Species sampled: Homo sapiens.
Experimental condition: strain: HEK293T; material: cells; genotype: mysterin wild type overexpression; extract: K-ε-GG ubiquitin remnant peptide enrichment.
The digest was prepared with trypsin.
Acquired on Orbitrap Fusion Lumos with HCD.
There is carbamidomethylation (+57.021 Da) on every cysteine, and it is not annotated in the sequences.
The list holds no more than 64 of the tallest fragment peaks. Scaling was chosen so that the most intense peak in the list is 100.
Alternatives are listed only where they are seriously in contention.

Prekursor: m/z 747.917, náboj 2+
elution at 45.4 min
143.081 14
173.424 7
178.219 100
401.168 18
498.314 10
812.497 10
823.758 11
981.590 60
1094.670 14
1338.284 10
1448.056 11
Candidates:
- AAEEIGIK(gg)ATHIK: fairly confident
- AAEEIGIKATHIK(gg): doubtful
Calculated monoisotopic mass: 1493.8202 Da
Share of listed intensity explained: 40%
Source protein: C-1-tetrahydrofolate synthase, cytoplasmic (MTHFD1, P11586)
Protein's organism: Homo sapiens
Assigned peaks, taking the likeliest candidate: 981.59 is y8; 401.17 is b4; 1094.67 is y9; 143.08 is b2